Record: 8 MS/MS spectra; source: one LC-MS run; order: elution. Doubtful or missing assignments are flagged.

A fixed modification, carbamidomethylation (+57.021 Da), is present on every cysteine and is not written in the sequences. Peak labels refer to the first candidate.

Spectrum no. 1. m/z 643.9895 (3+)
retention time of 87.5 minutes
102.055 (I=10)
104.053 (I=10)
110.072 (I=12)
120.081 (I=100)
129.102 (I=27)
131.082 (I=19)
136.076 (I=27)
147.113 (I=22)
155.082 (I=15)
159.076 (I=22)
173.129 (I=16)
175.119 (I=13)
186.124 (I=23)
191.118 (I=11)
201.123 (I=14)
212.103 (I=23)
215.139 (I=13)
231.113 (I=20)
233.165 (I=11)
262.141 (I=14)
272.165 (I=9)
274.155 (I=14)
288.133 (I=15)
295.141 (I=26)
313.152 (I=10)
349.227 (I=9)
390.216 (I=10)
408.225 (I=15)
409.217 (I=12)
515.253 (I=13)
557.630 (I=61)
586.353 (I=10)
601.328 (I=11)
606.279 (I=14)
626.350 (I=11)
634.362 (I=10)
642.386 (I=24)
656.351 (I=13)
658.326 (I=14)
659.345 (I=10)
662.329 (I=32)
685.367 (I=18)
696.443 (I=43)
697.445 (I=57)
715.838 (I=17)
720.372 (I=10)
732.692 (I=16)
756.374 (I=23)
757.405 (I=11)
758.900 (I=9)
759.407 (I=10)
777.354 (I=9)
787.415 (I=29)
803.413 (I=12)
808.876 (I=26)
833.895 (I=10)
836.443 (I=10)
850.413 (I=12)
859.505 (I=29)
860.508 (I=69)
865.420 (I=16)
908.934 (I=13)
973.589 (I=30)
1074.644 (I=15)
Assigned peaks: [(104.05, "M immonium"), (173.13, "a2"), (175.12, "y1"), (201.12, "b2"), (601.33, "y5"), (658.33, "y12^2+"), (715.84, "y13^2+"), (803.41, "y7"), (808.88, "y14^2+"), (865.42, "y15^2+"), (908.93, "y16^2+")]
Peptide call: LSLWDGRPDSMAPLTDR
Assignment confidence: 90%
Mods: none | Precursor error: +2.7 ppm | Matched intensity: 13% | Bonds covered: 8 of 16 | Protein's organism: Mus musculus

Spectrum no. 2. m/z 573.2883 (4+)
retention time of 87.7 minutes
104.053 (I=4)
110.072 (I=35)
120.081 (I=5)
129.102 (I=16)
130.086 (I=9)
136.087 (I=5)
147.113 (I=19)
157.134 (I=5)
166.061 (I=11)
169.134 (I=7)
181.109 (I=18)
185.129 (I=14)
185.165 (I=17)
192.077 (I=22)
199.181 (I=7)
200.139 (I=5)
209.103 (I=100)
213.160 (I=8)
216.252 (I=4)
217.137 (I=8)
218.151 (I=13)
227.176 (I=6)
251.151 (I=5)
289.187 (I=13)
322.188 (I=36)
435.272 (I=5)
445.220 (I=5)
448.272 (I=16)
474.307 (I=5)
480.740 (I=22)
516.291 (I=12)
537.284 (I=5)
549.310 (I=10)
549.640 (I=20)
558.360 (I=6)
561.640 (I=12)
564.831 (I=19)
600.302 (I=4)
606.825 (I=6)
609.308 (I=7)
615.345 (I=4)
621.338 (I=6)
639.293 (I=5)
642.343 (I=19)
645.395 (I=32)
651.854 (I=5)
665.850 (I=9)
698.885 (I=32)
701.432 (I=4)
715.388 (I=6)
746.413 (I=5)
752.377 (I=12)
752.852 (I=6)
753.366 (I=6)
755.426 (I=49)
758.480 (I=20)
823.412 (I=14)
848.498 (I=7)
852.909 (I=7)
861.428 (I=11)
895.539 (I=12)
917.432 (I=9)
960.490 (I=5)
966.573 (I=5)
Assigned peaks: [(104.05, "M immonium"), (110.07, "H immonium"), (120.08, "F immonium"), (185.17, "a2"), (213.16, "b2"), (752.85, "y12^2+"), (823.41, "b14^2+"), (852.91, "y14^2+"), (917.43, "y15^2+")]
Peptide call: VILMESLCQQSDKLEHFGR
Assignment confidence: 70%
Probably co-isolated: AHLLADMAHISGLVAAK (3+), giving y1 147.11, b2 209.10, y2 218.15, y3 289.19, b3 322.19, b4 435.27, y6 558.36, b6 621.34, y7 645.40, b7 752.38, y8 758.48, y9 895.54, y10 966.57

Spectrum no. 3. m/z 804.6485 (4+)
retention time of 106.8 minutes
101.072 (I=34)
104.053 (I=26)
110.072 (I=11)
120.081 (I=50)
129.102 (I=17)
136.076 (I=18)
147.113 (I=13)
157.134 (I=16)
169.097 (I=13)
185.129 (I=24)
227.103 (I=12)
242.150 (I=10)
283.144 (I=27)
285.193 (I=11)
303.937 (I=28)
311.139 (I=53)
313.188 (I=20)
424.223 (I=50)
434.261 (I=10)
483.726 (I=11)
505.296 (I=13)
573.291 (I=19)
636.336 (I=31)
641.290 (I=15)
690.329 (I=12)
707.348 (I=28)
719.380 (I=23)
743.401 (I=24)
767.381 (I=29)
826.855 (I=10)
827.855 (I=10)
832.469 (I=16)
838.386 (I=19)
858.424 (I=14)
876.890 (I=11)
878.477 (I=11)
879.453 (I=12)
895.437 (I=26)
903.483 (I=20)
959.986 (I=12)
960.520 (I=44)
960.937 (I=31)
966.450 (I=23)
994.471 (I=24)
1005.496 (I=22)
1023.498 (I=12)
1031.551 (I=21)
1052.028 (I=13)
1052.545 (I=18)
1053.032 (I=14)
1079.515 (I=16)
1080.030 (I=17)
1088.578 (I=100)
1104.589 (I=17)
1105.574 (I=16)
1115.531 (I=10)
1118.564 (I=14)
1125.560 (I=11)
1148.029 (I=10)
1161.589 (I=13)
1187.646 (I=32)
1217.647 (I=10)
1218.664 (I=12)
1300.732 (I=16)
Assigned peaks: [(101.07, "a1"), (104.05, "M immonium"), (110.07, "H immonium"), (120.08, "F immonium"), (129.10, "y1-18"), (147.11, "y1"), (242.15, "b2"), (434.26, "y4"), (483.73, "b8^2+"), (505.30, "y5"), (636.34, "y6"), (641.29, "b11-17^2+"), (690.33, "b6-17"), (707.35, "b6"), (767.38, "y7"), (838.39, "b7"), (895.44, "y8"), (966.45, "b8"), (1005.50, "y9-18"), (1023.50, "y9"), (1052.03, "y19^2+"), (1125.56, "y20^2+")]
Peptide call: QLHEQAMQFGQLLTHLDTTQQMMASSLK
Assignment confidence: 90%
Mods: none | Precursor error: +2.4 ppm | Matched intensity: 33% | Bonds covered: 12 of 27 | Protein's organism: Mus musculus

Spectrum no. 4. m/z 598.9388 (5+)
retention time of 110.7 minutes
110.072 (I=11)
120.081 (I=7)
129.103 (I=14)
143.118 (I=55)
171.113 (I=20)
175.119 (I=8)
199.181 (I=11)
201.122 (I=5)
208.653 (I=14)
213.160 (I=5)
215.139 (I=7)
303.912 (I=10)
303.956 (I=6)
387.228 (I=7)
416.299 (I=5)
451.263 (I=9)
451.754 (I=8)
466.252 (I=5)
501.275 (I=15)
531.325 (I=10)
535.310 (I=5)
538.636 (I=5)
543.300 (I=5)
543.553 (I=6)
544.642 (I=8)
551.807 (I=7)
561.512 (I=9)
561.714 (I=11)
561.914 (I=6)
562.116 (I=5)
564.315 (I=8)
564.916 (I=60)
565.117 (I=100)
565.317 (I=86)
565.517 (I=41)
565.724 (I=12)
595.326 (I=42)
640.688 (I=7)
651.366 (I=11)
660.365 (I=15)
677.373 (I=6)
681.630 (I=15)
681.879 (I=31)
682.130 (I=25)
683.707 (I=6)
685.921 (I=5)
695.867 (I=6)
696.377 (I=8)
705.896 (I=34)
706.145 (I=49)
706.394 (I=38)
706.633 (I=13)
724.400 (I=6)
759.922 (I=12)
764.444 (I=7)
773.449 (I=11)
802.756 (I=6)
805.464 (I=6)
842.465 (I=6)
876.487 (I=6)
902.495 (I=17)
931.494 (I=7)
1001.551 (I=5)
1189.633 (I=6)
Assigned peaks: [(110.07, "H immonium"), (120.08, "F immonium"), (143.12, "a2"), (171.11, "b2"), (175.12, "y1"), (208.65, "y3^2+"), (387.23, "y6^2+"), (416.30, "y3"), (451.75, "y7^2+"), (531.33, "y4"), (543.30, "y9-17^2+"), (551.81, "y9^2+"), (564.92, "y24^5+"), (565.12, "y24^5+ iso1"), (565.32, "y24^5+ iso2"), (565.52, "y24^5+ iso3"), (595.33, "y10^2+"), (640.69, "y16^3+"), (660.37, "y5"), (773.45, "y6"), (842.47, "y21^3+"), (902.50, "y7"), (1001.55, "y8"), (1189.63, "y10")]
Peptide call: GLPPTLLELHLDFNKISTVELEDLKR
Assignment confidence: 90%
Mods: none | Precursor error: +2.9 ppm | Matched intensity: 55% | Bonds covered: 12 of 25 | Protein's organism: Mus musculus

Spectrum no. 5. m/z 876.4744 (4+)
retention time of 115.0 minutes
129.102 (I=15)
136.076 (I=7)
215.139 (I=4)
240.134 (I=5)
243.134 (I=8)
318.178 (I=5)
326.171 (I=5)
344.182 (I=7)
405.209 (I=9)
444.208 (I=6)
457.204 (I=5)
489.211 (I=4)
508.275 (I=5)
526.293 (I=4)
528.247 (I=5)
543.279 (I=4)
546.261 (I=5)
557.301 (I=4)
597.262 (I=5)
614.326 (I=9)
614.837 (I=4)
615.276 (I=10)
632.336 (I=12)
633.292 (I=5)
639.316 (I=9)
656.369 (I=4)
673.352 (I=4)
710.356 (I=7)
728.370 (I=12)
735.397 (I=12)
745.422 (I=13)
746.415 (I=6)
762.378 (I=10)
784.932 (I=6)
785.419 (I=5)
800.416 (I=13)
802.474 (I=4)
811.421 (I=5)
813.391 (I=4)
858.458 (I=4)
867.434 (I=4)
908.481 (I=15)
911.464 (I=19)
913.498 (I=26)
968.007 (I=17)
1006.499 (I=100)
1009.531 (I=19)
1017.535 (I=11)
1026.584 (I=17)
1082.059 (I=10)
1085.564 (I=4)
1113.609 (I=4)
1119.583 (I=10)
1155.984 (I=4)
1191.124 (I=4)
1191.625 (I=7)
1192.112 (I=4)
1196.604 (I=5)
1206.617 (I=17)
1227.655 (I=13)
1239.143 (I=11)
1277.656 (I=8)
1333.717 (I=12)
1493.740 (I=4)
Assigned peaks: [(129.10, "y1-18"), (136.08, "Y immonium"), (215.14, "internal-LT"), (318.18, "y3"), (405.21, "y4"), (489.21, "internal-AEKC"), (614.33, "b12^2+"), (632.34, "y6"), (735.40, "b14^2+"), (745.42, "y7"), (784.93, "b15^2+"), (800.42, "b7"), (811.42, "y14^2+"), (867.43, "y15-17^2+"), (908.48, "y8"), (911.46, "y16^2+"), (913.50, "b8"), (968.01, "y17^2+"), (1009.53, "y9"), (1017.54, "y18^2+"), (1026.58, "b9"), (1082.06, "y19^2+"), (1085.56, "b20^2+"), (1113.61, "b10"), (1119.58, "b31^3+"), (1191.12, "b22^2+"), (1191.63, "b22^2+ iso1"), (1227.66, "b12"), (1239.14, "y23^2+"), (1333.72, "y12"), (1493.74, "y13")]
Peptide call: KLELSDNIISGGLEVLAEKCPNLTYLNLSGNK
Assignment confidence: 90%
Mods: only the fixed ones | Precursor error: +8.4 ppm | Matched intensity: 52% | Bonds covered: 20 of 31 | Protein's organism: Mus musculus
Probably co-isolated: ELTMASLPFPFDVER (2+), giving b2 243.13, b3 344.18, b5 546.26, b6 633.29, y6 762.38, y8 1006.50, y10 1206.62, y11 1277.66

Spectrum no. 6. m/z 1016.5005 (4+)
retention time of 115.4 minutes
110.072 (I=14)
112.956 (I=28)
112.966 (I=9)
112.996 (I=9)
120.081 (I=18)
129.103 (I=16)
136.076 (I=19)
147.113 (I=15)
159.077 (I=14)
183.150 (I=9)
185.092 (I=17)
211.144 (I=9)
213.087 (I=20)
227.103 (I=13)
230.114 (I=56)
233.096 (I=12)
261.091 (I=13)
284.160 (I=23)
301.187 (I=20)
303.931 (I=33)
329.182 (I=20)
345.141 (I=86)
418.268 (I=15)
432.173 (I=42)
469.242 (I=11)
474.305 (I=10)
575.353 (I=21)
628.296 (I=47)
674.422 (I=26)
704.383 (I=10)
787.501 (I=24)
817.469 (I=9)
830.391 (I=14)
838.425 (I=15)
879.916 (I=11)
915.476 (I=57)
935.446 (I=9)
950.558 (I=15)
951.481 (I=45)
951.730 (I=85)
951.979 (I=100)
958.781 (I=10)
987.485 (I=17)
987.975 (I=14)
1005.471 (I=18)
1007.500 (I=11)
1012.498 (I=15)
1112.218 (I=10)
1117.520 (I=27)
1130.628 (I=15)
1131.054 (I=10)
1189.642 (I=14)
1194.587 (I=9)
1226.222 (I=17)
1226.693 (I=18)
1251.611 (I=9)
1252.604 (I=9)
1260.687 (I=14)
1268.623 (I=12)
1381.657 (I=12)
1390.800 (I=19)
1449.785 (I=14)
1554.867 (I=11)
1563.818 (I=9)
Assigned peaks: [(110.07, "H immonium"), (120.08, "F immonium"), (129.10, "y1-18"), (136.08, "Y immonium"), (147.11, "y1"), (233.10, "a2"), (261.09, "b2"), (704.38, "y6"), (817.47, "y7"), (915.48, "y16^2+"), (951.48, "y33^4+"), (951.73, "y33^4+ iso1"), (951.98, "y33^4+ iso2"), (958.78, "b25^3+"), (1005.47, "b8"), (1112.22, "y29^3+"), (1117.52, "b19^2+"), (1189.64, "y10"), (1260.69, "y11")]
Peptide call: MEPENKYLPELMAEKDSLDPSFTHAMQLLSVEIEK
Assignment confidence: 90%
Mods: none | Precursor error: +1.3 ppm | Matched intensity: 37% | Bonds covered: 9 of 34 | Protein's organism: Mus musculus

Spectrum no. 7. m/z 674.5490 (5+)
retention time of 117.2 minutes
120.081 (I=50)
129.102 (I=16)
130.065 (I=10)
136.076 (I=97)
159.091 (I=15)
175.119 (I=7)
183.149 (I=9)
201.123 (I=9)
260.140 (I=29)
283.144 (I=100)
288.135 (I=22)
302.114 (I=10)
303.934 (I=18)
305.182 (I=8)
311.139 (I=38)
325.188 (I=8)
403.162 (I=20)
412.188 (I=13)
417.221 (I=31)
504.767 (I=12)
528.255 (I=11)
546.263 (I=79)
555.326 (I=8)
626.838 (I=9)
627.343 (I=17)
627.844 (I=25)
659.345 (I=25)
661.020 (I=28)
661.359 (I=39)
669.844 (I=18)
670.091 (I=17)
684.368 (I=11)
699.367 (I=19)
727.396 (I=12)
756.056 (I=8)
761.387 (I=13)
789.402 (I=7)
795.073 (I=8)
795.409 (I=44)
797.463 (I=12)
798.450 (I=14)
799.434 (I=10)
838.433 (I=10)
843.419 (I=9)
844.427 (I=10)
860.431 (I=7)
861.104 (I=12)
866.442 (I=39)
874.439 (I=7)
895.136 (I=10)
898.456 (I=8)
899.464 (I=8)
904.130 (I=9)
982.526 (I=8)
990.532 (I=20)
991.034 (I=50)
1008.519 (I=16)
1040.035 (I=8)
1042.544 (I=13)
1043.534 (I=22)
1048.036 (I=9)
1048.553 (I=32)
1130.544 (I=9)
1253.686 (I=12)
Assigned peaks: [(175.12, "y1"), (201.12, "b2"), (417.22, "y3"), (528.26, "y4-18"), (546.26, "y4"), (659.35, "y5"), (866.44, "b23^3+"), (904.13, "b24^3+"), (982.53, "b9")]
Peptide call: LSTHELTSLLEKELEQSQKEASDLLEQNR
Assignment confidence: 90%
Mods: none | Precursor error: -0.6 ppm | Matched intensity: 17% | Bonds covered: 7 of 28
Probably co-isolated: YFTWDPTRFPQPLNMLEHLASK (4+), giving y3 305.18, b2 311.14, b3 412.19, y5 555.33, y6 684.37

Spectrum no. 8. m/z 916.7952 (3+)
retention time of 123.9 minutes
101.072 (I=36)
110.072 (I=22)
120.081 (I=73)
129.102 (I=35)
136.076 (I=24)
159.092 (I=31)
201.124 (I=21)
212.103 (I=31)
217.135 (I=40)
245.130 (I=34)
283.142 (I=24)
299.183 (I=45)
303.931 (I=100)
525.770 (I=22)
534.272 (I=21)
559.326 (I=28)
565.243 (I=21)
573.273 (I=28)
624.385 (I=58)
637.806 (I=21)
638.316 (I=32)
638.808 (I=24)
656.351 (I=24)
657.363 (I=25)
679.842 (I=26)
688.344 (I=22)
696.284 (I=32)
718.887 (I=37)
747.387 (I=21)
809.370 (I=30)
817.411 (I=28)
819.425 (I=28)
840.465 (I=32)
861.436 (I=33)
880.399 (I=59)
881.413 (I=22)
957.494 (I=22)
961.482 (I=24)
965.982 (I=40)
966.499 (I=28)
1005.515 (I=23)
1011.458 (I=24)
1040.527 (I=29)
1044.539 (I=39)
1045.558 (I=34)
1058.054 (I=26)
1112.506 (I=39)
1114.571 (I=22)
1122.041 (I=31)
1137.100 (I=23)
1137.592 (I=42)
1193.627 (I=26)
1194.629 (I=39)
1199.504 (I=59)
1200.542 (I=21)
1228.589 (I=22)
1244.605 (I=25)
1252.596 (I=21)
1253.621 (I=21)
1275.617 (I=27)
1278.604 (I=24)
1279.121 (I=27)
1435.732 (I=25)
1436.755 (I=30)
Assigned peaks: [(110.07, "H immonium"), (559.33, "b12-18^2+"), (565.24, "y4"), (696.28, "y5"), (718.89, "b15^2+"), (809.37, "y6"), (880.40, "y7"), (1011.46, "y8"), (1112.51, "y9"), (1199.50, "y10"), (1278.60, "b25-18^2+"), (1436.76, "b15")]
Peptide call: LGTLHGGLTATLVDSISTMALMCTER
Assignment confidence: 90%
Mods: only the fixed ones | Precursor error: -0.7 ppm | Matched intensity: 20% | Bonds covered: 8 of 25 | Protein's organism: Mus musculus

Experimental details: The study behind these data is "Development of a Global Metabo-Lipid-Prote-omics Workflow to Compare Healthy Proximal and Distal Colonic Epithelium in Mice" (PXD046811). In terms of species, the sample is from Mus musculus. The sample: genotype: wild type; health: healthy. The proteins had been digested by trypsin. Mass spectrometer Q Exactive HF-X, fragmentation HCD.